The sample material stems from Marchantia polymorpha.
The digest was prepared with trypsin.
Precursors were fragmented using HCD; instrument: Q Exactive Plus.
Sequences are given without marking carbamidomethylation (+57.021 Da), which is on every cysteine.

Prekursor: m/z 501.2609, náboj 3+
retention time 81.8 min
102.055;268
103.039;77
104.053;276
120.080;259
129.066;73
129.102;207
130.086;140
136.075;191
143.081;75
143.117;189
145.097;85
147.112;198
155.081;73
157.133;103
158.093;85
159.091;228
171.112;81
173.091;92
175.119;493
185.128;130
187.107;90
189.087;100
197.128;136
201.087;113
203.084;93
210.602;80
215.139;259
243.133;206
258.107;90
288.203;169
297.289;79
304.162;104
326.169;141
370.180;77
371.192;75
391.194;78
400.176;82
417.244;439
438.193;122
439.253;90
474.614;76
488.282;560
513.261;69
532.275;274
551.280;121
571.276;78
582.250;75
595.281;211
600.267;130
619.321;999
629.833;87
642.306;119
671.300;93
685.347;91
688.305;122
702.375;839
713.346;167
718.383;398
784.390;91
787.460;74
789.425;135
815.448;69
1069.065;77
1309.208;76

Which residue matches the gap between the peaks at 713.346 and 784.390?
A gap of 71.044 fits alanine (A), residue mass 71.037.

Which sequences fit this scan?
IAEEAGAAAVMALER
Match confidence: high, 99%

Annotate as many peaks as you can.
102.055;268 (immonium E)
103.039;77 (none)
104.053;276 (immonium M)
120.080;259 (none)
129.066;73 (none)
129.102;207 (none)
130.086;140 (none)
136.075;191 (none)
143.081;75 (none)
143.117;189 (none)
145.097;85 (none)
147.112;198 (none)
155.081;73 (none)
157.133;103 (a2)
158.093;85 (y1-NH3)
159.091;228 (none)
171.112;81 (none)
173.091;92 (none)
175.119;493 (y1)
185.128;130 (b2)
187.107;90 (none)
189.087;100 (none)
197.128;136 (none)
201.087;113 (none)
203.084;93 (none)
210.602;80 (none)
215.139;259 (none)
243.133;206 (none)
258.107;90 (internal-EAG)
288.203;169 (none)
297.289;79 (none)
304.162;104 (y2)
326.169;141 (none)
370.180;77 (none)
371.192;75 (none)
391.194;78 (none)
400.176;82 (none)
417.244;439 (y3)
438.193;122 (none)
439.253;90 (none)
474.614;76 (none)
488.282;560 (y4)
513.261;69 (none)
532.275;274 (none)
551.280;121 (none)
571.276;78 (b6)
582.250;75 (none)
595.281;211 (none)
600.267;130 (none)
619.321;999 (y5)
629.833;87 (none)
642.306;119 (b7)
671.300;93 (none)
685.347;91 (a8)
688.305;122 (none)
702.375;839 (none)
713.346;167 (b8)
718.383;398 (y6)
784.390;91 (b9)
787.460;74 (none)
789.425;135 (y7)
815.448;69 (none)
1069.065;77 (none)
1309.208;76 (none)

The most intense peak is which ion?
The m/z 619.321 peak is y5, meaning the last 5 residues (MALER), charge 1+.

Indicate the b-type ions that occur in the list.
b2, b6, b7, b8 and b9.